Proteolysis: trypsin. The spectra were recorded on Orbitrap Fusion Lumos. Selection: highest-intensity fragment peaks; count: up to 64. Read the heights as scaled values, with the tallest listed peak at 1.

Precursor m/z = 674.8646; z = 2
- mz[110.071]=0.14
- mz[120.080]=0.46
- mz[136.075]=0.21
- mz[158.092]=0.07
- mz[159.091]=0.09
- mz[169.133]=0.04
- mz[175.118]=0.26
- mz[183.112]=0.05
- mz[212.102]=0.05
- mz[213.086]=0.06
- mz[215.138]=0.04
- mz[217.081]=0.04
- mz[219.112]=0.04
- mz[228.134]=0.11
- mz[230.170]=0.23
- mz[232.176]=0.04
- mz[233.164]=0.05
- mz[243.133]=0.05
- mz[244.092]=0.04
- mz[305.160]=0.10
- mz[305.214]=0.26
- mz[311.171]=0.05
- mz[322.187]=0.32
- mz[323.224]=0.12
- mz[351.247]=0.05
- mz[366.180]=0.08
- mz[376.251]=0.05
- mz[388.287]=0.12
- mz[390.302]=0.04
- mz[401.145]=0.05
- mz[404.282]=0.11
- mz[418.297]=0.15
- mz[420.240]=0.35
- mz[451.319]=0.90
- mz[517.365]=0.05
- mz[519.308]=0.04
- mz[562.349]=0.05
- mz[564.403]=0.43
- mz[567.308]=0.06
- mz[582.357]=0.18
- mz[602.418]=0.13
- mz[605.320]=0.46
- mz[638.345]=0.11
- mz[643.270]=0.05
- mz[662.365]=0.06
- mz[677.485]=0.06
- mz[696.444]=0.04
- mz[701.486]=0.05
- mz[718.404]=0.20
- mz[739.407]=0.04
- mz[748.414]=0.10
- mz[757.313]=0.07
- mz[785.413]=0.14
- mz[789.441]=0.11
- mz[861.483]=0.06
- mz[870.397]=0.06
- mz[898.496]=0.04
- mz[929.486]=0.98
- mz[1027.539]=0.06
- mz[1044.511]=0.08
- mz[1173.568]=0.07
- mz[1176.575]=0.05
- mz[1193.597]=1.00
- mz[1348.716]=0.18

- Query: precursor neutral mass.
  The expression (m/z − 1.00728) × 2 evaluates to 1347.715 Da.

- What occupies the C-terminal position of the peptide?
  Arginine (R).

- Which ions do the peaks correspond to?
  175.118 → y1
322.187 → y2
929.486 → y7
420.240 → b1
567.308 → b2
638.345 → b3
785.413 → b4
898.496 → b5
1027.539 → b6
158.092 → y1-NH3
305.160 → y2-NH3
1348.716 → parent
366.180 → int FAF
120.080 → Imm-F
305.214 → whole tag

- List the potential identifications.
  (+304.21)-N(+0.98)FAFLEFR
How sure: 99%
Competing matches: none found

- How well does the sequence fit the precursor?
  A theoretical m/z of 674.8647 puts the error at -0.1 ppm.

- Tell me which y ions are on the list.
  y1, y2 and y7.